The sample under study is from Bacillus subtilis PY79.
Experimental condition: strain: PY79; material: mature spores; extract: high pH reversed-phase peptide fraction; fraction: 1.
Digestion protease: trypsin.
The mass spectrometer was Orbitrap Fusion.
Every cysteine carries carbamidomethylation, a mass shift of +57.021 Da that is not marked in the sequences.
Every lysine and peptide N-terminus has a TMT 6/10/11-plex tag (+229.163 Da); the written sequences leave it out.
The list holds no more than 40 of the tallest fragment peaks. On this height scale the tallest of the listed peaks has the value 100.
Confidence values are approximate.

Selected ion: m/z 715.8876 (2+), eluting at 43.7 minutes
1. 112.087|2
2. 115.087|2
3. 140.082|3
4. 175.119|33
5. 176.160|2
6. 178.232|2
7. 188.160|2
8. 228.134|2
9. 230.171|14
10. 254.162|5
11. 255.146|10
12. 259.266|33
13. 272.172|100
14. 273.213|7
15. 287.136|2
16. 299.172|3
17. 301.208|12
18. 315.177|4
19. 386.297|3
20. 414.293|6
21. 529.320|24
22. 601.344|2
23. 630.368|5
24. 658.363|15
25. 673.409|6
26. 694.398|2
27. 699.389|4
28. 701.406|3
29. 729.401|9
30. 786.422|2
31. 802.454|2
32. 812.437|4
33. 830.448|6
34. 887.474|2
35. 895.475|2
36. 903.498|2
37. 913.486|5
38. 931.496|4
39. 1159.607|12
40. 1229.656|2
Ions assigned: 175.119 = y1, 272.172 = y2, 301.208 = b1, 414.293 = b2, 529.320 = b3, 658.363 = b4, 729.401 = b5, 830.448 = b6, 931.496 = b7, 1159.607 = b9, 254.162 = y2-H2O, 255.146 = y2-NH3, 812.437 = b6-H2O, 913.486 = b7-H2O, 273.213 = a1, 386.297 = a2, 630.368 = a4, 701.406 = a5, 802.454 = a6, 903.498 = a7, 112.087 = immonium R-NH3, 230.171 = cleaved tag
Candidate: ALDEATTIDPR (confidence 0.99)
Formula: C58[13C]4H104N15[15N]O22
Precursor mass error: -0.6 ppm
Share of listed intensity explained: 79%
Bonds covered: 9 of 10
Protein: Imidazoleglycerol-phosphate dehydratase (hisB, O34683)
Protein's organism: Bacillus subtilis